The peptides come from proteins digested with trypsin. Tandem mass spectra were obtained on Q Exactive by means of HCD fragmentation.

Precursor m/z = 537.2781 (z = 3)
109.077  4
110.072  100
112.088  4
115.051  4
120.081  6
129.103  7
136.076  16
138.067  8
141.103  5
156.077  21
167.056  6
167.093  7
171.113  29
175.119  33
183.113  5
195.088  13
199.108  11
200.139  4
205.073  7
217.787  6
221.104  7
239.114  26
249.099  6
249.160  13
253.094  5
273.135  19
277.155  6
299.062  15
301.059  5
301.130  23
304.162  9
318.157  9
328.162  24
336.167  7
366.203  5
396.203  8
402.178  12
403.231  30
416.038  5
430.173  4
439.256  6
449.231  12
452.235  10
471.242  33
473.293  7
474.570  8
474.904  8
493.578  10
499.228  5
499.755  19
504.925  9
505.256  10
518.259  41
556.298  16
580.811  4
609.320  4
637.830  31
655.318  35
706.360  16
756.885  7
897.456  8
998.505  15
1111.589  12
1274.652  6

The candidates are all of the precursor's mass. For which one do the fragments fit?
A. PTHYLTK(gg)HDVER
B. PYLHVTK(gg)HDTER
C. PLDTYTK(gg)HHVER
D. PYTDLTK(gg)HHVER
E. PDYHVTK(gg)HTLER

Choice A, PTHYLTK(gg)HDVER.

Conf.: very likely
Labelled peaks:
ion	m/z
immonium H	110.072
y4+	518.259
y5+	655.318
y10+++	471.242
y1+	175.119
y9++	637.830
y3+	403.231
a2+	171.113
internal-TH	239.114
y5++	328.162
internal-HY	301.130
y7++	499.755
internal-HY-CO	273.135
y8++	556.298
y10++	706.360
immonium Y	136.076
y7+	998.505
internal-YL-CO	249.160
internal-THY	402.178
y6++	449.231
y8+	1111.589
b2+	199.108
y11+++ 13C	505.256
y2+	304.162
y11+++	504.925
b3-H2O+	318.157
y6+	897.456
internal-TH-H2O	221.104
y11++	756.885
b3+	336.167
internal-YL	277.155
y9+	1274.652
b4+	499.228
internal-HD	253.094
immonium R-NH3	112.088